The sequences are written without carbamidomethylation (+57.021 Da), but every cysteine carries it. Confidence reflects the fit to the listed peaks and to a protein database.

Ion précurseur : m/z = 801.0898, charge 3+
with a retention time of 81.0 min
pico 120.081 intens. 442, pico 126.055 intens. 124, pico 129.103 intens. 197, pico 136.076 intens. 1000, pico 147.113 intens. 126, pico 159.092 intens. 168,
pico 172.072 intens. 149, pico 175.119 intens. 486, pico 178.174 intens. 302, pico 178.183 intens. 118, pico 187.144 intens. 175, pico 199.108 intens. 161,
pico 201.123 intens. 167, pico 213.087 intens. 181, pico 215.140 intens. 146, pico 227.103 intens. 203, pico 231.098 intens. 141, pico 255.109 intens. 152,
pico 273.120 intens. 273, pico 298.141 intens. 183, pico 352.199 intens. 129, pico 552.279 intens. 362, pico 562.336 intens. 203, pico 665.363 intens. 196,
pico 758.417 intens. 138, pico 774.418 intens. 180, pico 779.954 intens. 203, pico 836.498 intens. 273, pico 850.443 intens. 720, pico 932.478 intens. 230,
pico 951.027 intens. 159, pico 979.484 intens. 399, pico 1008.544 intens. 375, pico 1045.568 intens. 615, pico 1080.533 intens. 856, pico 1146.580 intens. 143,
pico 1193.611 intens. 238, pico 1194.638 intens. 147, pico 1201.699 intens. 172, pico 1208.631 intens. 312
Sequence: ITHPIPDLTGYITEGQIYVDR (near certain)
Elemental formula: C109H169N27O34
Share of listed intensity explained: 60%
Backbone bonds with an ion: 12 of 20
Specificity: one end was not made by the enzyme
Order not fixed by the main ion series: I1-T2, P4-I5, P6-D7, L8-G10, G15-Q16, Y18-D20
Peak annotations:
m/z 136.076: Imm-Y
m/z 175.119: y1
m/z 187.144: a2
m/z 213.087: int. PD
m/z 215.140: b2
m/z 231.098: int. TE
m/z 273.120: y2-NH3
m/z 352.199: b3
m/z 552.279: y4
m/z 562.336: b5
m/z 665.363: y5
m/z 774.418: b7
m/z 850.443: y7
m/z 979.484: y8
m/z 1045.568: b10
m/z 1080.533: y9
m/z 1193.611: y10
m/z 1208.631: b11

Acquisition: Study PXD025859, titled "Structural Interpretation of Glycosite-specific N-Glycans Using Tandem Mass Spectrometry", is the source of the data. The sample: organism: Mus musculus; material: brain; treatment: sialidase. Enzymatic digestion was performed using trypsin. Acquisition: HCD on Orbitrap Fusion Lumos.